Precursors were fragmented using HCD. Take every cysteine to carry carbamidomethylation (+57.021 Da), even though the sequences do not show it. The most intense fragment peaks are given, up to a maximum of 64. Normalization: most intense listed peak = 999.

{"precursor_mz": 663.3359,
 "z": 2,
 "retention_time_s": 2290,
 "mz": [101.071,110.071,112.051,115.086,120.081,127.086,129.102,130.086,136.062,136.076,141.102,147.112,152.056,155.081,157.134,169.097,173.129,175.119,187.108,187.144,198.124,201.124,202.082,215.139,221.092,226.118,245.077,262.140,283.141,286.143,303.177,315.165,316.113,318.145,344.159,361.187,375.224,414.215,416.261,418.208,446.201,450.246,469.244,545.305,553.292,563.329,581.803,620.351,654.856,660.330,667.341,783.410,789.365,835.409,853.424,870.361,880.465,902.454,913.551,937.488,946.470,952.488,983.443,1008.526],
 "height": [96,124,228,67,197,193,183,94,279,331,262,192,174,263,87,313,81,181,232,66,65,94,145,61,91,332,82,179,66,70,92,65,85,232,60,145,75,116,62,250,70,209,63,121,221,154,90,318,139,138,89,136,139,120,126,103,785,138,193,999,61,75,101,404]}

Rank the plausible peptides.
YGPAGPYGIFAGR
Assignment confidence: 99%

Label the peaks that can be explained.
imm. F: 120.08
int. GP-CO: 127.09
imm. Y: 136.08
int. PA-CO: 141.10
int. GP: 155.08
int. PA: 169.10
y1: 175.12
b2: 221.09
int. GPA: 226.12
int. GPAG: 283.14
y3: 303.18
b3: 318.15
a5: 418.21
b5: 446.20
y4: 450.25
y9^2+: 469.24
y11^2+: 553.29
y5: 563.33
y12^2+: 581.80
y6: 620.35
y7: 783.41
y8: 880.47
y9: 937.49
y10: 1008.53

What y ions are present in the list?
y1, y3, y4, y5, y6, y7, y8, y9, y10, y11 and y12.

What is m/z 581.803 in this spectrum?
The peak at m/z 581.803 comes from y12^2+, that is, the last 12 residues (GPAGPYGIFAGR), charge 2+.